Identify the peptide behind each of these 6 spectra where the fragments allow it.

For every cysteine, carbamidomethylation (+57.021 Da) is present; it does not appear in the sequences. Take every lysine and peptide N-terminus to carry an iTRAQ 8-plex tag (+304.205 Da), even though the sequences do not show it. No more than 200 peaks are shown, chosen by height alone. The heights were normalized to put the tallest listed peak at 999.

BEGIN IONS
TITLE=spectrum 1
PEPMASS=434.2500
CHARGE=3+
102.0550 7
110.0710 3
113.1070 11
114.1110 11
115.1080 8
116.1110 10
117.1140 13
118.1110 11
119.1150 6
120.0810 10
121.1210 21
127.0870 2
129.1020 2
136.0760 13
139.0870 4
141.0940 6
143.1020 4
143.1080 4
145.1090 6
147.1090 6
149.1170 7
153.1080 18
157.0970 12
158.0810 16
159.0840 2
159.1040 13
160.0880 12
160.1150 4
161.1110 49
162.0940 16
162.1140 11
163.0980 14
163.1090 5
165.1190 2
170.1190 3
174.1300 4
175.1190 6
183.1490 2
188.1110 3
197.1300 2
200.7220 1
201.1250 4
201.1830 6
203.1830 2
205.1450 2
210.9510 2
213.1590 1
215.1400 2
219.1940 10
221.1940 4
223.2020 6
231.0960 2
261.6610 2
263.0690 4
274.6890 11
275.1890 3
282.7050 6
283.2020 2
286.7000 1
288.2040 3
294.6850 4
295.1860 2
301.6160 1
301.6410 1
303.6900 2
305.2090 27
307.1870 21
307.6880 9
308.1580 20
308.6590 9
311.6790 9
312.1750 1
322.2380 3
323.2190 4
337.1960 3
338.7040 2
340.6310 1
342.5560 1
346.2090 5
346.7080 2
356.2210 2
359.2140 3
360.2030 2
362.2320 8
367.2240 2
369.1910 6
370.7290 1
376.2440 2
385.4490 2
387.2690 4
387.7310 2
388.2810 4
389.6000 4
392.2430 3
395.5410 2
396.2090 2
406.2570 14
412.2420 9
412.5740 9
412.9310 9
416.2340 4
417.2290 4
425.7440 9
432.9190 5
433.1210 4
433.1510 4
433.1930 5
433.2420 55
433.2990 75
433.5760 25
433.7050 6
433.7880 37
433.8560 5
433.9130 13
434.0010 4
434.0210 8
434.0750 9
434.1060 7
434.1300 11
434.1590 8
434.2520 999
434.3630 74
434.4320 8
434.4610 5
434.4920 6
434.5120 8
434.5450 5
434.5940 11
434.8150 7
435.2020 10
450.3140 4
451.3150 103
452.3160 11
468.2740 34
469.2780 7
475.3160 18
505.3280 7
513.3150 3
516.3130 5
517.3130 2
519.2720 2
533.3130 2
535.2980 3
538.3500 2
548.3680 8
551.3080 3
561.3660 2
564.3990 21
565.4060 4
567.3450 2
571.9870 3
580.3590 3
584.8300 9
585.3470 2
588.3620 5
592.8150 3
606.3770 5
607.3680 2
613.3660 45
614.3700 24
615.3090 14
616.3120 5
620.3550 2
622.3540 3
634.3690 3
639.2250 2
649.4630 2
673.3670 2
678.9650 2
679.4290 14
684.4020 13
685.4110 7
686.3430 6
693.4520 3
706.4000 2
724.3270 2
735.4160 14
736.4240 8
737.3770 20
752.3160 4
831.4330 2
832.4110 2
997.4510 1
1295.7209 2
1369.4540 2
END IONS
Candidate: YM[Oxidation]AVEVIR
Assignment confidence: 70%
Alternative assignments: n/a
Observed mass: 1299.728 Da
What each peak is:
468.27 → b1
305.21 → whole tag
121.12 → reporter ion
615.31 → b2
117.11 → reporter ion
136.08 → imm(Y)
114.11 → reporter ion
118.11 → reporter ion
113.11 → reporter ion
116.11 → reporter ion
115.11 → reporter ion
469.28 → b1 13C
102.06 → imm(E)
119.12 → reporter ion
686.34 → b3
175.12 → y1
516.31 → y4
616.31 → b2 13C
417.23 → y7++
387.27 → y3
551.31 → b2-CH4SO
288.20 → y2
517.31 → y4 13C

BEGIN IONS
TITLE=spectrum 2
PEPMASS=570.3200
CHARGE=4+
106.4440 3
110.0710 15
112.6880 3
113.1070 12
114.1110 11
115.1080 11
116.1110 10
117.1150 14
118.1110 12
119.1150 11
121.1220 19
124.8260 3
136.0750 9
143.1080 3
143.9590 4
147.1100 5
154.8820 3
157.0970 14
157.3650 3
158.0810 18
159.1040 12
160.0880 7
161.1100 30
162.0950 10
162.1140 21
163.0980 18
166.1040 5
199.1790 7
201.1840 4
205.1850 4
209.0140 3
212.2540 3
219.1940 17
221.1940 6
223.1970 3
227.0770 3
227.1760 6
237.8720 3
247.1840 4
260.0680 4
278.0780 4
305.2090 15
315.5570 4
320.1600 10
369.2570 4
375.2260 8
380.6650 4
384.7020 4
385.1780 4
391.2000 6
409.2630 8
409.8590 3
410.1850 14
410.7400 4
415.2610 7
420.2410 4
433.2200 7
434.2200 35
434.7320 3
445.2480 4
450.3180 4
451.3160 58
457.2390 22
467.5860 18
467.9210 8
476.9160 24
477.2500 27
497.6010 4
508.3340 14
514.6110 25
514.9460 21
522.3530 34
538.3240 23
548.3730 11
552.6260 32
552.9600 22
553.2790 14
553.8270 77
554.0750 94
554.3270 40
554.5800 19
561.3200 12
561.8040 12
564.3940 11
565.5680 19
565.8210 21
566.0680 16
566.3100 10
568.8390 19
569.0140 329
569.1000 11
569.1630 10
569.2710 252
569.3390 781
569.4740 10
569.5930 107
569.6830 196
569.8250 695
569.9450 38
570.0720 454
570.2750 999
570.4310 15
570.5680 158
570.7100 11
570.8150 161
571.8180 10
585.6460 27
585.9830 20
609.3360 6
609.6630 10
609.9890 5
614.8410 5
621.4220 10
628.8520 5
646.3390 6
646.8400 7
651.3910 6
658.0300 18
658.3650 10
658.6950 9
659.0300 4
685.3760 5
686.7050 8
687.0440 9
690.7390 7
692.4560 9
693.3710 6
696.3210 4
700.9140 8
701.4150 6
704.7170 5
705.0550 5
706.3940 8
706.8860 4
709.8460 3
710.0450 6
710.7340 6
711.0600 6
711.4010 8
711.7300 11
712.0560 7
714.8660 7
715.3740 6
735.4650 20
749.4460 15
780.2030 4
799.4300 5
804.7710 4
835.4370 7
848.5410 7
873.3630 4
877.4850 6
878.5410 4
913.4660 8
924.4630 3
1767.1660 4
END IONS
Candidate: none found
Observed mass: 2277.251 Da

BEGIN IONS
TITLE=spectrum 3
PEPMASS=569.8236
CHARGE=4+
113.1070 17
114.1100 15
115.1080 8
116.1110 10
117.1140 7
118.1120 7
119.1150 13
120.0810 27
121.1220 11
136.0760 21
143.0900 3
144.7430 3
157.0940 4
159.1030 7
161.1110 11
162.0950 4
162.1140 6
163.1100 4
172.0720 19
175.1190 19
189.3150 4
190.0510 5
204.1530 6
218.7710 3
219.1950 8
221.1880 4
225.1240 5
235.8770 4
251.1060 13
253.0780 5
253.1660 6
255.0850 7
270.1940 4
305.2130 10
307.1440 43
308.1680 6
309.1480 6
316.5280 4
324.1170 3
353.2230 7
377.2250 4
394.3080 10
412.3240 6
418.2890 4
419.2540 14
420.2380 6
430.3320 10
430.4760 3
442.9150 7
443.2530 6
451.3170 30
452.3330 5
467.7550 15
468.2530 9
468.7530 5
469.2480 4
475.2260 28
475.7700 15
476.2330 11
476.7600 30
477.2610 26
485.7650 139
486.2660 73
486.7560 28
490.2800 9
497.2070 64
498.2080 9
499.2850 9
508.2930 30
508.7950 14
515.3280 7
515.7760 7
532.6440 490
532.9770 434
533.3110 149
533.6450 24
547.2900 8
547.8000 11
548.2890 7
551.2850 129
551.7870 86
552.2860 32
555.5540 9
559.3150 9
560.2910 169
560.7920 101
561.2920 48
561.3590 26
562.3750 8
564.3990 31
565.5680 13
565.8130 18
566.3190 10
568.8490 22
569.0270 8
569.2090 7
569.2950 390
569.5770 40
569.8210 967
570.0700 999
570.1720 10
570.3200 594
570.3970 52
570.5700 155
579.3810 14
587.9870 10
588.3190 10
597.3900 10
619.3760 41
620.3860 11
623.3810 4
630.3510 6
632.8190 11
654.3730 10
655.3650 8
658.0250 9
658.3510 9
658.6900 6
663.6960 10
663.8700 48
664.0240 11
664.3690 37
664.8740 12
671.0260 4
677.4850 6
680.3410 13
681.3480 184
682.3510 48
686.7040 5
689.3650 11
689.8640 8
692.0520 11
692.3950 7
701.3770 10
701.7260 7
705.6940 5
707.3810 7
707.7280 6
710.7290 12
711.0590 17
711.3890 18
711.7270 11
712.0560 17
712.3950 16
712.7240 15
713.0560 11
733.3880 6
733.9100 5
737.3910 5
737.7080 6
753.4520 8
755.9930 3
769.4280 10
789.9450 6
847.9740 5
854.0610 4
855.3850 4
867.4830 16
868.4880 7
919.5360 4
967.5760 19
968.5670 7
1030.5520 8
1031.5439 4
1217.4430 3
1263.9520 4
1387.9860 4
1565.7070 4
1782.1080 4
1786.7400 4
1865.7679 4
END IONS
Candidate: NFDLRPGCIIRDLNLR
Assignment confidence: 70%
Alternative assignments: n/a
Observed mass: 2275.265 Da
What each peak is:
570.07 → prec++++ 13C
569.82 → prec++++
570.32 → prec++++ 13C2
532.64 → y13+++
532.98 → y13+++ 13C
681.35 → b3
570.57 → prec++++ 13C3
533.31 → y13+++ 13C2
682.35 → b3 13C
663.87 → y11++
664.37 → y11++ 13C
533.65 → y13+++ 13C3
175.12 → y1
113.11 → reporter ion
475.77 → b5++
114.11 → reporter ion
419.25 → b1
119.12 → reporter ion
565.57 → prec-NH3++++
664.87 → y11++ 13C2
632.82 → b8++
121.12 → reporter ion
689.37 → b9++
588.32 → b12+++ 13C
587.99 → b12+++
663.70 → b14+++
701.38 → b15+++
116.11 → reporter ion
305.21 → whole tag
769.43 → y6-NH3
115.11 → reporter ion
689.86 → b9++ 13C
1030.55 → b6-NH3
655.37 → y11-NH3++
442.92 → y11+++
118.11 → reporter ion
515.33 → y4
515.78 → b6-NH3++
117.11 → reporter ion
443.25 → y11+++ 13C
630.35 → y5
789.95 → y13-NH3++
737.39 → b10-NH3++
270.19 → y2-H2O

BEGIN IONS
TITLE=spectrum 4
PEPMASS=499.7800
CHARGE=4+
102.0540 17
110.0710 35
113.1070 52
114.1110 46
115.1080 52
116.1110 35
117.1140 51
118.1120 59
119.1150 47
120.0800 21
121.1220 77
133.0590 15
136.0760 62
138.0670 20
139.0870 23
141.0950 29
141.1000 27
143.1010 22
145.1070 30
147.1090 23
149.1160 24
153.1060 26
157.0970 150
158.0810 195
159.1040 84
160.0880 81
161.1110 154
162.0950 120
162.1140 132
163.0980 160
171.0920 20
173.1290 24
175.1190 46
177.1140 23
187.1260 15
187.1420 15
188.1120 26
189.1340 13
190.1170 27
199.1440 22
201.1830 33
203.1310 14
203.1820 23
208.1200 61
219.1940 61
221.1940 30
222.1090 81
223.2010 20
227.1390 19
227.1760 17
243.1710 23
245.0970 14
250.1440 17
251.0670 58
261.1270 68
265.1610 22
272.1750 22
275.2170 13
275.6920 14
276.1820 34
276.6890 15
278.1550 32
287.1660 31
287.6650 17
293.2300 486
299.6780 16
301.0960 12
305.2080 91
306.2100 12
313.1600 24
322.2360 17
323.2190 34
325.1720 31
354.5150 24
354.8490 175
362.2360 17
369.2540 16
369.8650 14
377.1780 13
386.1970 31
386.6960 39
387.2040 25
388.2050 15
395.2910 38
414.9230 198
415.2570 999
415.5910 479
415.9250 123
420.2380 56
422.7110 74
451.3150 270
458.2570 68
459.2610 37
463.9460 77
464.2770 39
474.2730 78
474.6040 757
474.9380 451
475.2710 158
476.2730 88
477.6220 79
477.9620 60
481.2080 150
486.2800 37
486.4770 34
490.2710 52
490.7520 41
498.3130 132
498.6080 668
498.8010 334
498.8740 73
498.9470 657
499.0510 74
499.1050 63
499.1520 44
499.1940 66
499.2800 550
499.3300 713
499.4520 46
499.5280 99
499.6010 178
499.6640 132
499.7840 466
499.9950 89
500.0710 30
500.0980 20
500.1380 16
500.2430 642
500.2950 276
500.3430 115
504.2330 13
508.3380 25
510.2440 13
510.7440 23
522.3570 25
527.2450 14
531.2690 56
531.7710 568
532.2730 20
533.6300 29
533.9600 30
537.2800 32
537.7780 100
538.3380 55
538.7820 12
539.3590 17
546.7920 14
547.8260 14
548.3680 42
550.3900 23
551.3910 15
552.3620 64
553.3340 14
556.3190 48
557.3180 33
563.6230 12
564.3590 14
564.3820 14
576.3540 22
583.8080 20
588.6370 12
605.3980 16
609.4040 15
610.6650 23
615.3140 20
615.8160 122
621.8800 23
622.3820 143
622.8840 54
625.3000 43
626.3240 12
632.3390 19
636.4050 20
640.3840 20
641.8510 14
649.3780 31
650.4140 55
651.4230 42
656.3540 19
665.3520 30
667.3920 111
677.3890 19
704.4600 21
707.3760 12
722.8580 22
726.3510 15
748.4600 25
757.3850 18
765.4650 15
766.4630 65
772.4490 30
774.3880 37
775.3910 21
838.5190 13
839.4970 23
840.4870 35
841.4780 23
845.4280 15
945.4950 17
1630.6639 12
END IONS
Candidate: M[Oxidation]ALHAAM[Oxidation]PAVDTK
Assignment confidence: 30%
Alternative assignments: n/a
Observed mass: 1995.091 Da
What each peak is:
531.77 → b7++
451.32 → y1
615.82 → b9++
667.39 → y3
121.12 → reporter ion
458.26 → b6++
766.46 → y4
552.36 → y2
118.11 → reporter ion
115.11 → reporter ion
113.11 → reporter ion
117.11 → reporter ion
119.12 → reporter ion
114.11 → reporter ion
110.07 → imm(H)
116.11 → reporter ion
649.38 → y3-H2O
665.35 → b10++
748.46 → y4-H2O
722.86 → b11++
532.27 → b7++ 13C
656.35 → b10-H2O++
276.69 → y2++

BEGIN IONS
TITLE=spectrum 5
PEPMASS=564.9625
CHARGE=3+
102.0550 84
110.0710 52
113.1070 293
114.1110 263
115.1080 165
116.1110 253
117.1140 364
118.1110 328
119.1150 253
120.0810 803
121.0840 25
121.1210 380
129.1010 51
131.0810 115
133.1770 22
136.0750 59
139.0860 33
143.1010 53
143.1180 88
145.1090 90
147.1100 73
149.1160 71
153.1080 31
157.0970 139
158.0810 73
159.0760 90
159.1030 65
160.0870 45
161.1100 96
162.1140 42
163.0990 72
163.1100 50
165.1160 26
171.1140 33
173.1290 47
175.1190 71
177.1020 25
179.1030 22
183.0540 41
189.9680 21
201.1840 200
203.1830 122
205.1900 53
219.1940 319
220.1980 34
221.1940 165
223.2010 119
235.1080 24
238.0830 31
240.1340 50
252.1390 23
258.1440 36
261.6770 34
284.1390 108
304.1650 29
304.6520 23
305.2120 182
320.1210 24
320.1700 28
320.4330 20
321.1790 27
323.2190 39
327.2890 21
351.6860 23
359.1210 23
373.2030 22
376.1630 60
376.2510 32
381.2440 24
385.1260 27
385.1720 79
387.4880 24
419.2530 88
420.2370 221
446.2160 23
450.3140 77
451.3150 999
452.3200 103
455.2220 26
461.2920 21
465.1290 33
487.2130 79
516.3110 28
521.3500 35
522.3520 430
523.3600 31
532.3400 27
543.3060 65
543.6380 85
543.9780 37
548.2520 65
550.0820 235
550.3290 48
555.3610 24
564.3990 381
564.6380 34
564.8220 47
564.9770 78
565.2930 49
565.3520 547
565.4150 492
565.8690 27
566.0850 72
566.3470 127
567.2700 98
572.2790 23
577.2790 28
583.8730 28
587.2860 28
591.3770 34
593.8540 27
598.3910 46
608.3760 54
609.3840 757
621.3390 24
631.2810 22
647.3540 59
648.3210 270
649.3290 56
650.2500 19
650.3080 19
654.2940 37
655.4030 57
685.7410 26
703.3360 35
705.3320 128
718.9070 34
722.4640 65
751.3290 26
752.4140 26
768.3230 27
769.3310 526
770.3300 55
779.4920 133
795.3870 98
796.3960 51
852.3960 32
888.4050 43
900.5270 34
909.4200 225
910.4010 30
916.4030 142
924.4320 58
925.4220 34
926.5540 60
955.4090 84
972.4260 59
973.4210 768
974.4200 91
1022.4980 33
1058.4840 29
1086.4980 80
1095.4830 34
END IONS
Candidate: NGGDFENGFK
Assignment confidence: 85%
Alternative assignments: n/a
Formula: C61[13C]14H113N19[15N]2O23; Cleavages seen: 7 of 9; Observed mass: 1691.866 Da; Residues the ladder does not order: G2-D4
What each peak is:
451.32 → y1
121.12 → reporter ion
117.11 → reporter ion
118.11 → reporter ion
113.11 → reporter ion
648.32 → b4
114.11 → reporter ion
116.11 → reporter ion
119.12 → reporter ion
305.21 → whole tag
115.11 → reporter ion
452.32 → y1 13C
795.39 → b5
419.25 → b1
102.06 → imm(E)
924.43 → b6
655.40 → y3
649.33 → b4 13C
796.40 → b5 13C
1095.48 → b8
752.41 → y4-NH3
572.28 → y7-NH3++

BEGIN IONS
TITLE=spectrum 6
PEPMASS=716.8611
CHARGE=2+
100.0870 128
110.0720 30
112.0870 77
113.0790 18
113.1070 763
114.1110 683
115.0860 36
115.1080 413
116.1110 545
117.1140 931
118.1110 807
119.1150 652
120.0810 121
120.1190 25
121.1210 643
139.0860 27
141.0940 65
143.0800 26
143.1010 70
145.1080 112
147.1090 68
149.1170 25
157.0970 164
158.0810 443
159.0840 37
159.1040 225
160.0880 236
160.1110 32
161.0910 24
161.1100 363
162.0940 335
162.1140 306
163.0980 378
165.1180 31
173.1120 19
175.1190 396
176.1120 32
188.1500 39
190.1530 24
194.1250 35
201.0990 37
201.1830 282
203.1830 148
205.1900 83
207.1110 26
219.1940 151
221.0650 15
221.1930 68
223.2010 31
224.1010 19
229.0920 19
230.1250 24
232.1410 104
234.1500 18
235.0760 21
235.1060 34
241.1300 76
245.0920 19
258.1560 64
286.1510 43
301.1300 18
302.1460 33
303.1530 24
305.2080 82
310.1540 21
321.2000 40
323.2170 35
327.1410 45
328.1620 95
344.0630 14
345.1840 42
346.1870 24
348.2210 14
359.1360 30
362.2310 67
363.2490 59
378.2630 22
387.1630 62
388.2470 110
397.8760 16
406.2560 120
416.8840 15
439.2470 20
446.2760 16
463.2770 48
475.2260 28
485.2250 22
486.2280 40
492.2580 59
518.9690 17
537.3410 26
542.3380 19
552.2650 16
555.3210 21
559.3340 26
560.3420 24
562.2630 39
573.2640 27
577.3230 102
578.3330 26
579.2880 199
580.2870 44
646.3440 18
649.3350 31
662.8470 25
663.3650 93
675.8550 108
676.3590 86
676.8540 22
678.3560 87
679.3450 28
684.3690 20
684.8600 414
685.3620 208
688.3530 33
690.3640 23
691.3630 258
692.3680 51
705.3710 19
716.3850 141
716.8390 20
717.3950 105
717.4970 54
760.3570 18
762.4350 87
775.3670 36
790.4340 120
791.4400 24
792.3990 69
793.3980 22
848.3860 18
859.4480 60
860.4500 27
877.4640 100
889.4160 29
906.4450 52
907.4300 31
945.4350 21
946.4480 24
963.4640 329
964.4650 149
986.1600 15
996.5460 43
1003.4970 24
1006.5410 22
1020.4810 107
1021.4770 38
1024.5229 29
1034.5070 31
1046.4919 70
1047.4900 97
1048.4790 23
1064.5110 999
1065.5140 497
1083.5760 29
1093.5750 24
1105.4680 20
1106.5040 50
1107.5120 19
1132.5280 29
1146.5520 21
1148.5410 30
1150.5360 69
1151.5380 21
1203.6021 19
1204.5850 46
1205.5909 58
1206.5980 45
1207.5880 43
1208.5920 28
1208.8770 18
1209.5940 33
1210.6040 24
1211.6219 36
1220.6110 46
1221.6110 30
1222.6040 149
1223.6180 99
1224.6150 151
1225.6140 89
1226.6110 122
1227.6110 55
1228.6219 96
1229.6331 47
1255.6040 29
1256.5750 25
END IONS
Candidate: TGNNVSFSM[Oxidation]R
Assignment confidence: 90%
Alternative assignments: n/a
Formula: C52[13C]7H97N18[15N]O20S; Cleavages seen: 8 of 9; Observed mass: 1431.708 Da; Residues the ladder does not order: S8-M9
What each peak is:
117.11 → reporter ion
118.11 → reporter ion
113.11 → reporter ion
114.11 → reporter ion
119.12 → reporter ion
121.12 → reporter ion
116.11 → reporter ion
684.86 → prec-CH4SO++
115.11 → reporter ion
175.12 → y1
963.46 → y9-CH4SO
691.36 → b4
685.36 → prec-CH4SO++ 13C
579.29 → y5-CH4SO
964.47 → y9-CH4SO 13C
790.43 → b5
406.26 → b1
577.32 → b3
877.46 → b6
663.37 → a4
678.36 → y6-CH4SO
762.44 → a5
112.09 → imm(R-NH3)
792.40 → y7-CH4SO
258.16 → y2-CH4SO
859.45 → b6-H2O
692.37 → b4 13C
463.28 → b2
580.29 → y5-CH4SO 13C
345.18 → y3-CH4SO
1024.52 → b7
860.45 → b6-H2O 13C
120.12 → reporter ion
791.44 → b5 13C
793.40 → y7-CH4SO 13C
378.26 → a1

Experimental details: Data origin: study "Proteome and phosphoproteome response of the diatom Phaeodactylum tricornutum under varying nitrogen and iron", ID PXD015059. The sample under study is from Phaeodactylum tricornutum. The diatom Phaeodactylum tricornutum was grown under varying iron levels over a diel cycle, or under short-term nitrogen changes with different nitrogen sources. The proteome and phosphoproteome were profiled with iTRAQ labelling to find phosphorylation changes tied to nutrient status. Proteolysis was carried out with trypsin. Which instrument? LTQ Orbitrap Velos.